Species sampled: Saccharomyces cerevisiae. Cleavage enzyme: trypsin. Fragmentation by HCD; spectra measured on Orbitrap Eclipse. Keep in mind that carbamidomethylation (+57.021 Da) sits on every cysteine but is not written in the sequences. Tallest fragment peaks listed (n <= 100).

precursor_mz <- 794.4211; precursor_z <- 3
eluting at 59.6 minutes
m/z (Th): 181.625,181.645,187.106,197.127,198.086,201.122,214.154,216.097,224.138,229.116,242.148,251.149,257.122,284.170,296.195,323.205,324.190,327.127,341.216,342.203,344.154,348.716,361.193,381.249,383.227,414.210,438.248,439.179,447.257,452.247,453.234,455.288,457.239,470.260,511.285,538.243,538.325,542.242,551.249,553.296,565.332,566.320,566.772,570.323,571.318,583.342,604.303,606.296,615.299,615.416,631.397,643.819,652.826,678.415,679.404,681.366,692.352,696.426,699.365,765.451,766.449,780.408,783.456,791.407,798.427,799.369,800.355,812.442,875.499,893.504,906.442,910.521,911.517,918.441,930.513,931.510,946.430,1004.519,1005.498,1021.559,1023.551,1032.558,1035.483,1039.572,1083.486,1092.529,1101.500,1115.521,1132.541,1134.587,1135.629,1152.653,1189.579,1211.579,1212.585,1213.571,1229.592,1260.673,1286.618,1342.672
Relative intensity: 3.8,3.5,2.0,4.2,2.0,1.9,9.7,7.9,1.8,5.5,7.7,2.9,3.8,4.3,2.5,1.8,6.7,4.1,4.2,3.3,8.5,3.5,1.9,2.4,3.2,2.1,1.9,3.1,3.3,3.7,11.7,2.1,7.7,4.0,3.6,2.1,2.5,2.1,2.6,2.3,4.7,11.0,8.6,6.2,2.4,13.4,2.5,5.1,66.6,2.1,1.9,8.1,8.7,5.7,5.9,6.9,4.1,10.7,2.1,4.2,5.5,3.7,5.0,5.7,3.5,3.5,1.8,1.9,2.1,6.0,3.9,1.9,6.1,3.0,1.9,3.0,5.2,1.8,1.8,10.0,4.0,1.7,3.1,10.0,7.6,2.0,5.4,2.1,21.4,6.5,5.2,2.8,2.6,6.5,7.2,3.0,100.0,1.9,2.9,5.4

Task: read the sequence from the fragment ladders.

For the precursor at m/z 794.4211 in charge state 3+, the neutral mass is 2380.241 Da.

y ions: C-terminus first, starting mass water plus a proton (19.018):
y2 284.170: +265.152 = perhaps H + K (order unknown)
y(n) 692.352: +408.182 = a gap, not read here
y(n) 791.407: +99.055 = V
y(n) 906.442: +115.035 = D
y(n) 1035.483: +129.041 = E
y(n) 1132.541: +97.058 = P
y(n) 1229.592: +97.051 = P
y(n) 1342.672: +113.080 = L/I
Taking the last y ion from MH+ leaves 1038.58 = a gap, not read here

From the N-terminus, the b series, with one proton (1.007) as its origin:
b2 242.148: +241.141 = perhaps L/I + Q (order unknown)
b3 341.216: +99.068 = V
b4 470.260: +129.044 = E
b5 583.342: +113.082 = L/I
b6 696.426: +113.084 = L/I
b7 783.456: +87.030 = S
b8 911.517: +128.061 = Q
b9 1039.572: +128.055 = Q
b10 1152.653: +113.081 = L/I

Sequence with mass gaps: {241.141}VELLSQQLPPEDV{408.182}{265.152}. Mass does not tell L from I, so L stands for either.

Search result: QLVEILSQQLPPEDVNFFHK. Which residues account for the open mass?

The gap of 241.141 is QL, calculated 241.143.
The gap of 408.182 is NFF, calculated 408.180.
The gap of 265.152 is HK, calculated 265.154.
Its calculated mass is 2380.243 Da, and the precursor gives 2380.241.

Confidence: 99%
Fragment ions:
| m/z | ion |
|---|---|
| 198.086 | internal SQ-H2O |
| 201.122 | internal LS |
| 214.154 | a2+ |
| 216.097 | internal SQ |
| 224.138 | b2-H2O+ |
| 229.116 | internal VE |
| 242.148 | b2+ |
| 257.122 | internal QQ |
| 284.170 | y2+ |
| 323.205 | b3-H2O+ |
| 324.190 | b3-NH3+ |
| 341.216 | b3+ |
| 342.203 | internal LVE |
| 344.154 | internal SQQ |
| 414.210 | y3-NH3+ |
| 439.179 | internal PPED |
| 452.247 | b4-H2O+ |
| 453.234 | b4-NH3+ |
| 455.288 | internal LVEI |
| 457.239 | internal LSQQ |
| 470.260 | b4+ |
| 565.332 | b5-H2O+ |
| 566.320 | b5-NH3+ |
| 566.772 | y9++ |
| 583.342 | b5+ |
| 606.296 | y10-H2O++ |
| 615.299 | y10++ |
| 678.415 | b6-H2O+ |
| 679.404 | b6-NH3+ |
| 692.352 | y5+ |
| 696.426 | b6+ |
| 765.451 | b7-H2O+ |
| 783.456 | b7+ |
| 791.407 | y6+ |
| 893.504 | b8-H2O+ |
| 906.442 | y7+ |
| 911.517 | b8+ |
| 1021.559 | b9-H2O+ |
| 1035.483 | y8+ |
| 1039.572 | b9+ |
| 1115.521 | y9-NH3+ |
| 1132.541 | y9+ |
| 1135.629 | b10-NH3+ |
| 1152.653 | b10+ |
| 1211.579 | y10-H2O+ |
| 1212.585 | y10-H2O+ 13C |
| 1229.592 | y10+ |
| 1342.672 | y11+ |